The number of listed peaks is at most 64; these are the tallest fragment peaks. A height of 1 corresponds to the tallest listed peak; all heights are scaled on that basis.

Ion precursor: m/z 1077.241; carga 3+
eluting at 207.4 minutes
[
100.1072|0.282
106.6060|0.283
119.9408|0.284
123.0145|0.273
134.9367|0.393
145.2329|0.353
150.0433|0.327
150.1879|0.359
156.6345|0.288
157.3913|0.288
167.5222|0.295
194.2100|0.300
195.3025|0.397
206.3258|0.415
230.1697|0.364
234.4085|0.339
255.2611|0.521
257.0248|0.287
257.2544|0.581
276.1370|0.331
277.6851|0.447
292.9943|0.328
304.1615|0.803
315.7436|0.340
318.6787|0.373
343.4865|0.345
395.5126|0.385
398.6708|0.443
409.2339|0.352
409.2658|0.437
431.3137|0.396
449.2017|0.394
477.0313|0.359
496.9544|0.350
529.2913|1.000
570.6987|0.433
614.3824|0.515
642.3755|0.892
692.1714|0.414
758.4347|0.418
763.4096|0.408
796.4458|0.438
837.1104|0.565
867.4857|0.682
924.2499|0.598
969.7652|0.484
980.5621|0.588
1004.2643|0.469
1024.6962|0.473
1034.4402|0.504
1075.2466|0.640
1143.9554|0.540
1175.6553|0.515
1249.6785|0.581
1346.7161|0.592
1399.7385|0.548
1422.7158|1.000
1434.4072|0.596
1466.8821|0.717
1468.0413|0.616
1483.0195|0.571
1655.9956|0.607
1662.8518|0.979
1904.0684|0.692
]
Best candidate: [+229.1629]-ANNLPGAIC[+57.0215]SLVQGGADIGTLMAK[+229.1629]DER
Confidence: good, 90%
Elemental formula: C131[13C]8H235N37[15N]2O44S2 | Measured neutral mass: 3228.701 Da | Order taken from the database: A1-N3, P5-G6, C9-Q13, G14-I18, G19-D25, E26-R27
Fragment annotation:
| m/z | ion |
|---|---|
| 230.1697 | tag ion |
| 304.1615 | y2+ |
| 529.2913 | b3+ |
| 614.3824 | a4+ |
| 642.3755 | b4+ |
| 758.4347 | y4-H2O+ |
| 796.4458 | b6+ |
| 867.4857 | b7+ |
| 980.5621 | b8+ |
| 1249.6785 | y9+ |
| 1399.7385 | y25-NH3++ |
| 1662.8518 | y14+ |

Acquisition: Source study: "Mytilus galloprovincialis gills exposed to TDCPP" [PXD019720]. This one is from Mytilus galloprovincialis. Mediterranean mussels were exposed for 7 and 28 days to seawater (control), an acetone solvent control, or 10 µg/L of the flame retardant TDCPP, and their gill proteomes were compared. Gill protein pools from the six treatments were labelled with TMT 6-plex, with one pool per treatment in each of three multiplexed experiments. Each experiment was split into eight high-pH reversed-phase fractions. Recorded for this sample: run type: fraction series; material: gills; mixed conditions: control, solvent control (acetone) and TDCPP 10 µg/L at 7 and 28 days; extract: high pH reversed-phase peptide fraction; fraction: fraction 7. Proteins were digested with trypsin. Tandem mass spectra were obtained on LTQ Orbitrap Elite.